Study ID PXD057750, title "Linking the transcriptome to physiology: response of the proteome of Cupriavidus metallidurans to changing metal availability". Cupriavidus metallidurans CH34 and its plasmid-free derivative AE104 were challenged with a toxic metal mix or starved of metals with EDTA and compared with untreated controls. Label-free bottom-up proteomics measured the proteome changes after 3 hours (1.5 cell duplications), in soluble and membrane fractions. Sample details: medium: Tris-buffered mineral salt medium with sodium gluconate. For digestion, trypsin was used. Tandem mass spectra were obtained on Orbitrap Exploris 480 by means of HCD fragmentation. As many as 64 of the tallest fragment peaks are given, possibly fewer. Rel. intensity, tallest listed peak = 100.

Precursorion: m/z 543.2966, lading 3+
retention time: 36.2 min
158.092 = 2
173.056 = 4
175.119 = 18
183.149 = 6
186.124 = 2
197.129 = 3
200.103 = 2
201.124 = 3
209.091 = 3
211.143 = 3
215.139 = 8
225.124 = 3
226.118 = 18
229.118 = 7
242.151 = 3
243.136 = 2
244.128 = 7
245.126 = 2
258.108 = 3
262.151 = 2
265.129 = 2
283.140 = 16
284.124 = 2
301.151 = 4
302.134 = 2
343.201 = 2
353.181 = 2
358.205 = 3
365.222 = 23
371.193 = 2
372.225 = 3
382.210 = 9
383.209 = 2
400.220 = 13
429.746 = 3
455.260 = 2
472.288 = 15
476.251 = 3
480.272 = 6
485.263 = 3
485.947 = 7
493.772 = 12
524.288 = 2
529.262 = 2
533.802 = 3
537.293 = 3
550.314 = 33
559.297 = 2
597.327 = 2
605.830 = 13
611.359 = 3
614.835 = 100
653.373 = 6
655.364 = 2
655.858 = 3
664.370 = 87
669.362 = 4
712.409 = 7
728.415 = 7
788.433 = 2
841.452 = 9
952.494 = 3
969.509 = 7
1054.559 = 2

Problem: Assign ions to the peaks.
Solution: {"175.119": "y1 +R", "262.151": "y2 +S", "472.288": "y4 +PL", "365.222": "y6++ +TR", "429.746": "y7++ +E", "493.772": "y8++ +Q", "550.314": "y9++ +I", "614.835": "y10++ +E", "664.370": "y11++ +V", "728.415": "y12++ +K", "485.947": "y12+++", "524.288": "y13+++ +D", "173.056": "b2 +GD", "301.151": "b3 +K", "400.220": "b4 +V", "529.262": "b5 +E", "158.092": "y1-NH3", "245.126": "y2-NH3", "358.205": "y3-NH3", "455.260": "y4-NH3", "611.359": "y5-NH3", "712.409": "y6-NH3", "841.452": "y7-NH3", "969.509": "y8-NH3", "485.263": "y8-NH3++", "605.830": "y10-H2O++", "655.364": "y11-H2O++", "655.858": "y11-NH3++", "283.140": "b3-H2O", "284.124": "b3-NH3", "382.210": "b4-H2O", "372.225": "a4", "537.293": "precursor-H2O+++", "183.149": "int PL-CO", "201.124": "int LS", "211.143": "int PL", "215.139": "int EI-CO", "225.124": "int EI-H2O", "229.118": "int VE", "242.151": "int IQ", "243.136": "int EI", "244.128": "int DK", "258.108": "int QE", "353.181": "int EIQ-H2O", "371.193": "int EIQ"}

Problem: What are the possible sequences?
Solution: {"GDKVEIQETRPLSR": "confident"}